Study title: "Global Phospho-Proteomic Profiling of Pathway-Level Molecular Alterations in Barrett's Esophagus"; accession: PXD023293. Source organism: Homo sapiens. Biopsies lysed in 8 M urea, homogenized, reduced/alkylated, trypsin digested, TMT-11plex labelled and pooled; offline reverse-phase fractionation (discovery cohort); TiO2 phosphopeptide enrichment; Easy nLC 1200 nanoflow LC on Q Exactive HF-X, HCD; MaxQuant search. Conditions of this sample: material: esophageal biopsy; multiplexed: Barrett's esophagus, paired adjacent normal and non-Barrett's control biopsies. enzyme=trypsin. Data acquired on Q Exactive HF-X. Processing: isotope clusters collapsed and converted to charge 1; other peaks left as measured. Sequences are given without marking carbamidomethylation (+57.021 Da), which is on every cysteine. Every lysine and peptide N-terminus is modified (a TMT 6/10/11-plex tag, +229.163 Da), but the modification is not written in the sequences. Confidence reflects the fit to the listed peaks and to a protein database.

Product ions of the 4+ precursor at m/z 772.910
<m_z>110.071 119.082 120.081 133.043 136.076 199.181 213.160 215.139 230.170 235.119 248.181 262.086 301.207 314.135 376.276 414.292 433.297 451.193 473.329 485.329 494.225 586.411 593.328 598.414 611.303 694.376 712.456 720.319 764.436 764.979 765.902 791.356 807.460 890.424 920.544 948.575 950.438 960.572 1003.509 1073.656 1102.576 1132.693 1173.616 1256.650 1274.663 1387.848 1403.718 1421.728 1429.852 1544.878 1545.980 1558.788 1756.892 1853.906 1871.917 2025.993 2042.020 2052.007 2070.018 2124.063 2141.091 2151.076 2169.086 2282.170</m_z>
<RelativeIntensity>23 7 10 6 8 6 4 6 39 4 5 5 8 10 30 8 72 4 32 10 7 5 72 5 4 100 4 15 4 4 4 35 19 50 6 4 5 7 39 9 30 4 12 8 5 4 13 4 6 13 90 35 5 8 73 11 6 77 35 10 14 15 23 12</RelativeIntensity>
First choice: CSNEAVLVATFHPTDPTVLITCGK, 99%
Formula: C130[13C]8H224N32[15N]2O41S2; Calculated mass: 3087.6139 Da; Bond coverage: 18 of 23; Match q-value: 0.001; Protein: Echinoderm microtubule-associated protein-like 2 (EML2, O95834); Protein positions: 203-226; Species: Homo sapiens
Ions assigned: 376.276 y1 | 433.297 y2 | 593.328 y3 | 694.376 y4 | 807.460 y5 | 920.544 y6 | 720.319 b4 | 791.356 b5 | 890.424 b6 | 1003.509 b7 | 1102.576 b8 | 1173.616 b9 | 1274.663 b10 | 1421.728 b11 | 1558.788 b12 | 1756.892 b14 | 1871.917 b15 | 2070.018 b17 | 2169.086 b18 | 2282.170 b19 | 1256.650 b10-H2O | 1403.718 b11-H2O | 1853.906 b15-H2O | 2052.007 b17-H2O | 2151.076 b18-H2O | 2042.020 a17 | 2141.091 a18 | 213.160 internal VL | 215.139 internal IT | 235.119 internal HP | 262.086 internal TC | 314.135 internal PTD | 451.193 internal HPTD | 611.303 internal PTDPTV | 110.071 H immonium | 120.081 F immonium | 133.043 C(cam) immonium | 230.170 cleaved tag